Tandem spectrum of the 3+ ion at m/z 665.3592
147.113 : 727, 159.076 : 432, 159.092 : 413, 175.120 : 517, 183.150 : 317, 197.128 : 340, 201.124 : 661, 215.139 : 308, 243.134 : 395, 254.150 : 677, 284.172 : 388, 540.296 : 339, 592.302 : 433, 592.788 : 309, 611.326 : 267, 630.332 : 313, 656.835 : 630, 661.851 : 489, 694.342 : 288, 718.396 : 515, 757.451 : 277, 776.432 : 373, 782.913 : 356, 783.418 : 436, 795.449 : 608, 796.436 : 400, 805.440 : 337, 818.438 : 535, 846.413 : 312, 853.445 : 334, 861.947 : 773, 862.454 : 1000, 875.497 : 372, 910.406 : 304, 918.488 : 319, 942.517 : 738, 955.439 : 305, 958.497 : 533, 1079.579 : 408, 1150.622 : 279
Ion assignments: 147.11 = y1 +K; 284.17 = y2 +H; 795.45 = y9; 942.52 = y10 +F; 1079.58 = y11 +H; 540.30 = y11²⁺; 1150.62 = y12 +A; 611.33 = y13²⁺ +A; 661.85 = y14²⁺ +T; 718.40 = y15²⁺ +L; 782.91 = y16²⁺ +E; 818.44 = y17²⁺ +A; 861.95 = y18²⁺ +S; 918.49 = y19²⁺ +L; 159.08 = b2 +GT; 853.45 = y18-NH3²⁺; 254.15 = b3-H2O; 197.13 = int TL-H2O; 201.12 = int LS; 215.14 = int TL; 243.13 = int EL; 783.42 = y16²⁺ isotope; 862.45 = y18²⁺ isotope
Top candidate: GTLSAELTAAHFGGGGGLLHK (99%)
PTMs: none; Error: +8.8 ppm; Bond coverage: 13 of 20; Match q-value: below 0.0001; Protein: Nucleolar protein 14 (NOP14, P78316); Position in protein: 154-174; Organism: Homo sapiens

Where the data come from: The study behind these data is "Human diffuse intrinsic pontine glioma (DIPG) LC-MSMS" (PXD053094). The sample was sourced from Homo sapiens. Protease used: trypsin. Precursors were fragmented using HCD; instrument: Q Exactive HF.